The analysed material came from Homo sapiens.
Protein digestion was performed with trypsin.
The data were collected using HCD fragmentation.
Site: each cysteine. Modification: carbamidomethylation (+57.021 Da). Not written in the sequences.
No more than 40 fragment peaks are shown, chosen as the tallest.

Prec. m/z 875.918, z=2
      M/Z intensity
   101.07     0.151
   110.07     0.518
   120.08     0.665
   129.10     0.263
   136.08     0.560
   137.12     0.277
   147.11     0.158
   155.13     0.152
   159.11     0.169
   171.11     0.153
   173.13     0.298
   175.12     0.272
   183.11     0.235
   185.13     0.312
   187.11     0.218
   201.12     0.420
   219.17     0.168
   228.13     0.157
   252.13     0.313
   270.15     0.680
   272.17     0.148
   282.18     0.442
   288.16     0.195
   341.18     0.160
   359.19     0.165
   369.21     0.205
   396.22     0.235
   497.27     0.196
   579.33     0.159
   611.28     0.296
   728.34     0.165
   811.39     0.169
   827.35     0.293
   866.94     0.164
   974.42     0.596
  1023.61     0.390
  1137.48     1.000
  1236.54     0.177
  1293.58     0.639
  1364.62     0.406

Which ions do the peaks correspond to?
  175.12 y1 +R
  611.28 y5
  827.35 y7 +TD
  974.42 y8 +F
  1137.48 y9 +Y
  1293.58 y11 +GV
  1364.62 y12 +A
  201.12 b2 +VT
  288.16 b3 +S
  183.11 b2-H2O
  270.15 b3-H2O
  369.21 b4-H2O
  497.27 b6-H2O
  173.13 a2
  159.11 internal SV-CO
  171.11 internal VA
  187.11 internal SV
  228.13 internal VAG
  359.19 internal TSVA
  120.08 imm. F
  136.08 imm. Y

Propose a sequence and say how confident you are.
VTSVAGVYFTDTYGDR - 99%

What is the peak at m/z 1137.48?
mz=1137.48; ion=y9; description=the last 9 residues (YFTDTYGDR), charge 1+